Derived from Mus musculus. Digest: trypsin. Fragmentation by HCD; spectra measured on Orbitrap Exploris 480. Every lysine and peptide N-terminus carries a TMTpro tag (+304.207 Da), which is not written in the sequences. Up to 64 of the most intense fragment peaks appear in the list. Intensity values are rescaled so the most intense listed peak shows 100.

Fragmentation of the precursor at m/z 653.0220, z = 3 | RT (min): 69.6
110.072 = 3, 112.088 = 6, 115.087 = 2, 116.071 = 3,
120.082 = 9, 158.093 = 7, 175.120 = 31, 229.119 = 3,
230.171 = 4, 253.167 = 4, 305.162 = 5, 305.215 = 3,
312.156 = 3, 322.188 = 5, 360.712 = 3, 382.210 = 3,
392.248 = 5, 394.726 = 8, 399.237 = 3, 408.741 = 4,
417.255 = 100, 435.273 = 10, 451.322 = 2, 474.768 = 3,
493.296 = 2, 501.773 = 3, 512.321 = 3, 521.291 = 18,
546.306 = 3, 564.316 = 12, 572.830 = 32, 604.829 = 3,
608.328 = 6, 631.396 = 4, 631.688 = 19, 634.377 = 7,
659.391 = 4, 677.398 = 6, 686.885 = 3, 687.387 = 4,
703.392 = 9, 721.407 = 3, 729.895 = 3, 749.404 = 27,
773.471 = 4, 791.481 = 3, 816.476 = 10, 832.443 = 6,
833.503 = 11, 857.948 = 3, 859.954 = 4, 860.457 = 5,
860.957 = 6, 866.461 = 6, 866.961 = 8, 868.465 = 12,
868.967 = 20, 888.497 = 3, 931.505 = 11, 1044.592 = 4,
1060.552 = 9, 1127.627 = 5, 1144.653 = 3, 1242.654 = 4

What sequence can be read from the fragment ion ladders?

Neutral mass 1956.044 Da (precursor m/z 653.0220, 3+).

Start at 19.018 (water plus a proton) and follow the y series from the C-terminus:
y1 175.120: +156.102 = R
y2 322.188: +147.068 = F
y3 435.273: +113.085 = L/I
y4 564.316: +129.043 = E
y6 833.503: +269.187 = a gap (could be L/I + R, in either order)
Last y ion to MH+: 1123.55 = a gap, left open

b series from the N-terminal end, starting value H+ (1.007):
b1 392.248: +391.241 = S with the terminal +304.21
b2 521.291: +129.043 = E
b3 634.377: +113.086 = L/I
b4 749.404: +115.027 = D

Joining the ladders at b 749.404 and y 833.503: 375.15 = a gap, left open

These steps get as far as SELD[375.15][269.187]ELFR, leaving the gaps open. Mass does not tell L from I, so L stands for either.

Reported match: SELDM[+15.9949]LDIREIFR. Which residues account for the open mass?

375.15: M[+15.9949]LD, 375.146 by calculation
269.187: IR, 269.185 by calculation
Its calculated mass is 1956.031 Da, and the precursor gives 1956.044.

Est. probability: 99%
Ion assignments: imm. R-NH3 = 112.088 | imm. F = 120.082 | y1-NH3+ = 158.093 | y1+ = 175.120 | int LD = 229.119 | y2-NH3+ = 305.162 | tag ion = 305.215 | y2+ = 322.188 | y5++ = 360.712 | b1+ = 392.248 | int IRE = 399.237 | y6-NH3++ = 408.741 | y6++ = 417.255 | y3+ = 435.273 | y7++ = 474.768 | a2+ = 493.296 | int IREI = 512.321 | b2+ = 521.291 | y4-H2O+ = 546.306 | y4+ = 564.316 | y9-CH4SO++ = 572.830 | y9++ = 604.829 | parent-CH4SO+++ = 631.688 | b3+ = 634.377 | y5-NH3+ = 703.392 | a4+ = 721.407 | b4+ = 749.404 | y6-NH3+ = 816.476 | b5-CH4SO+ = 832.443 | y6+ = 833.503 | y7-NH3+ = 931.505 | y8-NH3+ = 1044.592 | b7-CH4SO+ = 1060.552 | y9-CH4SO+ = 1144.653